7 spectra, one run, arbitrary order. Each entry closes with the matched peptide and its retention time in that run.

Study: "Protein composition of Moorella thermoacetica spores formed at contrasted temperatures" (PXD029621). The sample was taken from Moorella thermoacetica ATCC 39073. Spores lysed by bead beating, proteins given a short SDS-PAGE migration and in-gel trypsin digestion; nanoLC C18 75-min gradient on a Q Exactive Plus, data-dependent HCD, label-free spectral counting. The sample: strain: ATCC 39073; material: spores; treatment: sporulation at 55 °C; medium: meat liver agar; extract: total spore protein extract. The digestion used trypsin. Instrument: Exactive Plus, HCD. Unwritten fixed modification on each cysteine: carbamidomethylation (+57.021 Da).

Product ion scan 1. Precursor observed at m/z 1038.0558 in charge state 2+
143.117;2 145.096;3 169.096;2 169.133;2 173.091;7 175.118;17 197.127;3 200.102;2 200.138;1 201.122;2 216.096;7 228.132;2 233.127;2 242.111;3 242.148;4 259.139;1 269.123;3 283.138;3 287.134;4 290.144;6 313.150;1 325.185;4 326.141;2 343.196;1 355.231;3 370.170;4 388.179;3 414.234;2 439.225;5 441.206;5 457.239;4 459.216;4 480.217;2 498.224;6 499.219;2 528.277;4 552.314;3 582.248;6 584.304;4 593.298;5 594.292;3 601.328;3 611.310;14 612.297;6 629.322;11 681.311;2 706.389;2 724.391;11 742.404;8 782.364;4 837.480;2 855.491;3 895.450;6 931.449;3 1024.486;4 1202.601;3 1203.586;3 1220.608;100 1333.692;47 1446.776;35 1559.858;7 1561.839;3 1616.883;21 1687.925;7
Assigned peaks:
175.118,y1
290.144,y2
582.248,y4
681.311,y5
782.364,y6
895.450,y7
1024.486,y8
1220.608,y10
1333.692,y11
1446.776,y12
1559.858,y13
1616.883,y14
1687.925,y15
173.091,b2
388.179,b4
459.216,b5
629.322,b7
742.404,b8
855.491,b9
1202.601,y10-H2O
1203.586,y10-NH3
242.111,b3-H2O
370.170,b4-H2O
441.206,b5-H2O
498.224,b6-H2O
611.310,b7-H2O
612.297,b7-NH3
724.391,b8-H2O
837.480,b9-H2O
145.096,a2
601.328,a7
169.133,PV-CO internal
197.127,PV internal
200.102,QA internal
201.122,TV internal
216.096,SQ internal
242.148,AGL internal
269.123,ASQ-H2O internal
287.134,ASQ internal
355.231,AGLI internal
Assignment: TASQAGLIIPVEITVYEDR (0.99)
RT: 73.3 min

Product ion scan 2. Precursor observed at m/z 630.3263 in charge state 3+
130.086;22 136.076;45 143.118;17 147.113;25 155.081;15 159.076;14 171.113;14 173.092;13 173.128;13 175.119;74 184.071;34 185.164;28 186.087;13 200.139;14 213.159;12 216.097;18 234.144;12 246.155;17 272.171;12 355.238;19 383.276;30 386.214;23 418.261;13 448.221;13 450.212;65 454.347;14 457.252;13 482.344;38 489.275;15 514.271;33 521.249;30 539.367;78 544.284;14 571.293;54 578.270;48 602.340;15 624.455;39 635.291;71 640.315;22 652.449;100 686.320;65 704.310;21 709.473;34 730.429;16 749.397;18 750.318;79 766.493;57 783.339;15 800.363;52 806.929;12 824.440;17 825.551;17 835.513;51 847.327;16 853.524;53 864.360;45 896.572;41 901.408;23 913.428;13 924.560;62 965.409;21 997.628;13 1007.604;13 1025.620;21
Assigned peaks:
175.119,y1
246.155,y2
450.212,y4
521.249,y5
578.270,y6
635.291,y7
750.318,y8
864.360,y9
965.409,y10
704.310,y16 2+
383.276,b3
482.344,b4
539.367,b5
652.449,b6
709.473,b7
355.238,b7 2+
766.493,b8
853.524,b9
924.560,b10
386.214,y4-CH4SO
457.252,y5-CH4SO
514.271,y6-CH4SO
571.293,y7-CH4SO
686.320,y8-CH4SO
800.363,y9-CH4SO
847.327,y9-NH3
901.408,y10-CH4SO
835.513,b9-H2O
418.261,b9-H2O 2+
1007.604,b11-H2O
454.347,a4
624.455,a6
896.572,a10
143.118,GI-CO internal
155.081,AT-H2O internal
159.076,SA internal
171.113,GI internal
173.092,AT internal
185.164,IV-CO internal
186.087,GGA internal
213.159,IV internal
216.097,TN internal
Assignment: RLIVGIGGSATNDGGAGM[+15.9949]AR (0.99)
RT: 36.9 min

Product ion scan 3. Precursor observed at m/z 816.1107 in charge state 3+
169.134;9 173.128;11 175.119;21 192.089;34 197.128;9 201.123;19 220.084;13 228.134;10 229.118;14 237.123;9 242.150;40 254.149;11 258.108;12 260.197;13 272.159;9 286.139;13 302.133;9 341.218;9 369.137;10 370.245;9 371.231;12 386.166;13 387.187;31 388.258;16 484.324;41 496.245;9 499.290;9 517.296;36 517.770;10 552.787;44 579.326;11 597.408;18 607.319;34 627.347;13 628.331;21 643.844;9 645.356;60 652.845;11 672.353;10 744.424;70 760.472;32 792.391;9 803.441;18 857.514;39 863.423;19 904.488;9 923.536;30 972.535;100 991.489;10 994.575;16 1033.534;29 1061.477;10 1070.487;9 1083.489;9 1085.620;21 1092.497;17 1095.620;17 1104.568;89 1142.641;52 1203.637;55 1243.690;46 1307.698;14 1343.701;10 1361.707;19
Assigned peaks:
260.197,y2
388.258,y3
517.296,y4
645.356,y5
744.424,y6
857.514,y7
972.535,y8
1085.620,y9
1142.641,y10
1243.690,y11
242.150,b2
341.218,b3
607.319,b5
803.441,b7
904.488,b8
1033.534,b9
1104.568,b10
552.787,b10 2+
1203.637,b11
652.845,b12 2+
1361.707,b13
370.245,y3-H2O
371.231,y3-NH3
499.290,y4-H2O
627.347,y5-H2O
628.331,y5-NH3
643.844,b12-H2O 2+
1343.701,b13-H2O
672.353,b13-H2O 2+
579.326,a5
169.134,PV-CO internal
173.128,VT-CO internal
197.128,PV internal
201.123,VT internal
228.134,QV internal
229.118,VE internal
254.149,AVT-H2O internal
258.108,QE internal
272.159,AVT internal
286.139,GID internal
302.133,TEA internal
386.166,QEQ internal
387.187,TGID internal
Assignment: IQVEHPVTEAVTGIDLVQEQIK (0.99)
RT: 63.0 min

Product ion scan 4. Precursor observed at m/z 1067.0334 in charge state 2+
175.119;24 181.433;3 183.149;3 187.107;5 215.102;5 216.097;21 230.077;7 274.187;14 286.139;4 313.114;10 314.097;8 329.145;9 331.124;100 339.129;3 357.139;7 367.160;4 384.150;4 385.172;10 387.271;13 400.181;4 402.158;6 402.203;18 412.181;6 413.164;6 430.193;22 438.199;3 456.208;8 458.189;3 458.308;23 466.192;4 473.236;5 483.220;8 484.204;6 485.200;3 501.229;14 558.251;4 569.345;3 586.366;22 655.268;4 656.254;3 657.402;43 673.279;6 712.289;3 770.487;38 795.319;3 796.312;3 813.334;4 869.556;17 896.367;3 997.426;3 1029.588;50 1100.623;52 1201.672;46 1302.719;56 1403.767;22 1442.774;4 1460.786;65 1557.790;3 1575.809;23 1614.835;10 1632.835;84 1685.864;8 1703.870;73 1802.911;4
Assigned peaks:
175.119,y1
274.187,y2
387.271,y3
458.308,y4
586.366,y5
657.402,y6
770.487,y7
869.556,y8
1029.588,y9
1100.623,y10
1201.672,y11
1302.719,y12
1403.767,y13
1460.786,y14
1575.809,y15
1632.835,y16
1703.870,y17
216.097,b2
331.124,b3
430.193,b4
501.229,b5
558.251,b6
673.279,b7
569.345,y5-NH3
1442.774,y14-H2O
1557.790,y15-H2O
1614.835,y16-H2O
1685.864,y17-H2O
313.114,b3-H2O
314.097,b3-NH3
412.181,b4-H2O
413.164,b4-NH3
483.220,b5-H2O
484.204,b5-NH3
655.268,b7-H2O
656.254,b7-NH3
712.289,b8-H2O
813.334,b9-H2O
473.236,a5
187.107,DV-CO internal
215.102,DV internal
230.077,ND internal
286.139,DVA internal
329.145,NDV internal
400.181,NDVA internal
Assignment: TNDVAGDGTTTACVLAQAIVR (0.99)
RT: 64.1 min

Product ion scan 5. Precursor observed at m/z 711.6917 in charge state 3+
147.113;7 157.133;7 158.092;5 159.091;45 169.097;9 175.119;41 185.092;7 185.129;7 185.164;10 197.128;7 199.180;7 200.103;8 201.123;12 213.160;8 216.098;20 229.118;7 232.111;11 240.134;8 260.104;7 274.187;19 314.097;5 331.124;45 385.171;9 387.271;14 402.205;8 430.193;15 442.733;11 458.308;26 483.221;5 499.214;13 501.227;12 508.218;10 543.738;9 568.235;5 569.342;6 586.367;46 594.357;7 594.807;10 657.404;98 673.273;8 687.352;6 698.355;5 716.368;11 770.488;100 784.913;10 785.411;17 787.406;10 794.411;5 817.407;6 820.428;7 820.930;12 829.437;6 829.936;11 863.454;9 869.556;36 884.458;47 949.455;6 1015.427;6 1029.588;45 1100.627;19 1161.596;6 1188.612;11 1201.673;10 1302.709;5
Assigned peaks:
175.119,y1
274.187,y2
387.271,y3
458.308,y4
586.367,y5
657.404,y6
770.488,y7
869.556,y8
1029.588,y9
1100.627,y10
1201.673,y11
1302.709,y12
216.098,b2
331.124,b3
430.193,b4
501.227,b5
673.273,b7
158.092,y1-NH3
569.342,y5-NH3
314.097,b3-NH3
483.221,b5-H2O
1015.427,b11-H2O
157.133,LA-CO internal
185.129,LA internal
185.164,VL-CO internal
200.103,AQ internal
213.160,VL internal
232.111,CV-CO internal
260.104,CV internal
Assignment: TNDVAGDGTTTACVLAQAIVR (0.99)
RT: 64.0 min

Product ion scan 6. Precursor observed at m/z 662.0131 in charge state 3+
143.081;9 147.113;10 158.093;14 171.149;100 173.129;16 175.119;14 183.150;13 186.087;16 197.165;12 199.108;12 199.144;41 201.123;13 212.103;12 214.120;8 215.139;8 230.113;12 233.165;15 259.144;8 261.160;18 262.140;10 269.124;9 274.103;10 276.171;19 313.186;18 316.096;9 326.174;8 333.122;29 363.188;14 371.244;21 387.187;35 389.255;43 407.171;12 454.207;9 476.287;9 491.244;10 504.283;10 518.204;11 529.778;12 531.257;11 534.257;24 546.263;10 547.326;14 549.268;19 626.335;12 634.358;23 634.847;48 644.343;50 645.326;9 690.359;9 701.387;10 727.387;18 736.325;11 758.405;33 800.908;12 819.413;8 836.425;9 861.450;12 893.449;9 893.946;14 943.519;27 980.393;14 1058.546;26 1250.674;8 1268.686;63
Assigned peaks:
147.113,y1
262.140,y2
363.188,y3
491.244,y4
701.387,y6
758.405,y7
943.519,y9
1058.546,y10
529.778,y10 2+
1268.686,y12
634.847,y12 2+
727.387,y14 2+
800.908,y15 2+
836.425,y16 2+
893.449,y17 2+
199.144,b2
313.186,b3
531.257,b5
1250.674,y12-H2O
626.335,y12-NH3 2+
690.359,y13-NH3 2+
861.450,y17-CH4SO 2+
171.149,a2
158.093,NA-CO internal
186.087,NA internal
212.103,QT-H2O internal
214.120,VN internal
230.113,QT internal
326.174,PID internal
333.122,NAM[+15.9949] internal
893.946,y17 2+ isotope
Assignment: VVNAM[+15.9949]GQPIDGKGPIQTDK (0.99)
RT: 28.7 min

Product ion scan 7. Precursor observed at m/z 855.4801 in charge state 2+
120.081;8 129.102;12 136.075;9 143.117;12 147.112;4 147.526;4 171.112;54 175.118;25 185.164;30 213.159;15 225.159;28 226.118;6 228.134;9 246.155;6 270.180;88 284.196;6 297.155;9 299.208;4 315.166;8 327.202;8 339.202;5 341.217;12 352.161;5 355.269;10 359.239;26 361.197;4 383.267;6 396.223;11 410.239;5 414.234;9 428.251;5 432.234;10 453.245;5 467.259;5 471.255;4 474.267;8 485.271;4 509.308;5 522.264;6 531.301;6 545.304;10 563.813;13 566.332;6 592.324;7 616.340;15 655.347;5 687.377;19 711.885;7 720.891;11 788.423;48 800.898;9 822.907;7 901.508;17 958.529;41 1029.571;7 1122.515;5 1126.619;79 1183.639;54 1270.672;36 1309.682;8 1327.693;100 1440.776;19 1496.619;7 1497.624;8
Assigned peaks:
175.118,y1
246.155,y2
359.239,y3
474.267,y4
545.304,y5
616.340,y6
687.377,y7
788.423,y8
901.508,y9
958.529,y10
1029.571,y11
1126.619,y12
563.813,y12 2+
1183.639,y13
592.324,y13 2+
1270.672,y14
1327.693,y15
1440.776,y16
720.891,y16 2+
171.112,b2
270.180,b3
383.267,b4
471.255,y10-NH3 2+
1309.682,y15-H2O
655.347,y15-H2O 2+
711.885,y16-H2O 2+
509.308,b6-H2O
566.332,b7-H2O
143.117,a2
355.269,a4
185.164,VI-CO internal
213.159,VI internal
226.118,GPA internal
284.196,AVI internal
315.166,IGSG internal
339.202,PAGL internal
341.217,AVIG internal
Assignment: VAVIGSGPAGLTAAADLAR (0.99)
RT: 59.4 min